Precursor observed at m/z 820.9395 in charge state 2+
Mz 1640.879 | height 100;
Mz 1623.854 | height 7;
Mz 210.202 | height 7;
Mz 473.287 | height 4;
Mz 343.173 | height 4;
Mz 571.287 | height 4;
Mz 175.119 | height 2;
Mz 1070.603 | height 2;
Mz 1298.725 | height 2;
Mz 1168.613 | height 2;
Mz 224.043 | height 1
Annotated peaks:
* 1640.88 = prec
* 473.29 = y4
* 343.17 = b3
* 571.29 = b5
* 175.12 = y1
* 1070.60 = y10
* 1298.73 = y12
* 1168.61 = b11
Best hit: RADLDAQLVADNIAR
Estimated confidence: probable, 90%
PTMs: none | Molecular formula: C68H117N23O24 | Bond coverage: 4 of 14 | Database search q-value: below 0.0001 | Protein: Small ribosomal subunit protein uS3 (rpsC, P21465) | Organism: Bacillus subtilis | Precursor neutral mass: 1639.864 Da | Order not fixed by the main ion series: R1-D3, L4-D5, A6-D11, N12-A14

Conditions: Species sampled: Bacillus subtilis subsp. subtilis str. 168. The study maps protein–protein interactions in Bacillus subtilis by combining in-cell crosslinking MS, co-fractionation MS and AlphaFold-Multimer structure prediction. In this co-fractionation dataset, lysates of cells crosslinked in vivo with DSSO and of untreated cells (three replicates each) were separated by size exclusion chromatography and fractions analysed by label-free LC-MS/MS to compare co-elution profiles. Recorded for this sample: strain: 168. Peptides were generated by digestion with trypsin. The spectra were recorded on Q Exactive.